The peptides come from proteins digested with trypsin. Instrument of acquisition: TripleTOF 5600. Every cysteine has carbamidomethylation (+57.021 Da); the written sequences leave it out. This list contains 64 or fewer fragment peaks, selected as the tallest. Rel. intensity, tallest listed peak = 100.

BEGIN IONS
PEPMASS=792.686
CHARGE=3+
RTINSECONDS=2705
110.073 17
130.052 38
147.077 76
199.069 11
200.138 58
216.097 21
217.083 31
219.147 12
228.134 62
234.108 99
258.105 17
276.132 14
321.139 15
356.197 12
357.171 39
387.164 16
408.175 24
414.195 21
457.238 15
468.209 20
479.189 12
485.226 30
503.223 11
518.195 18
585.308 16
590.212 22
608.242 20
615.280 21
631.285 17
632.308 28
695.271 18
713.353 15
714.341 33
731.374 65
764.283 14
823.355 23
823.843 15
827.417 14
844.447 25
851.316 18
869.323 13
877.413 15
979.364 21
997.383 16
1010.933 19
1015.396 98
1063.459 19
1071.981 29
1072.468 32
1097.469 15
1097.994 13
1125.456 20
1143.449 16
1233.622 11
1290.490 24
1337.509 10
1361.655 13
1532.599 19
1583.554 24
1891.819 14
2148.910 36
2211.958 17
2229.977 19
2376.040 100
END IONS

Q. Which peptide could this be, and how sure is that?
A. NLEGAFVLNQM(ox)QPEHDESSSQ [confident]

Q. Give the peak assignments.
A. Imm-H at 110.073; y1-NH3 at 130.052; y1 at 147.077; a2 at 200.138; y2-H2O at 216.097; y2-NH3 at 217.083; b2 at 228.134; y2 at 234.108; int. GAF at 276.132; y3 at 321.139; b3 at 357.171; y4 at 408.175; b4 at 414.195; a5 at 457.238; b5-NH3 at 468.209; int. PEHD at 479.189; b5 at 485.226; b6-NH3 at 615.280; b6 at 632.308; b7-H2O at 713.353; b7-NH3 at 714.341; b7 at 731.374; y14 2+ at 823.355; b8-NH3 at 827.417; b8 at 844.447; y9-H2O at 997.383; y9 at 1015.396; b19-NH3 2+ at 1063.459; b19 2+ at 1071.981; y10-H2O at 1125.456; y10 at 1143.449; y11 at 1290.490; b12 at 1361.655; y13 at 1532.599; y16 at 1891.819; y19 at 2148.910; b20-H2O at 2211.958; b20 at 2229.977; parent at 2376.040

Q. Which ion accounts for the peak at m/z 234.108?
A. At m/z 234.108: y2, corresponding to the last 2 residues (SQ), charge 1+.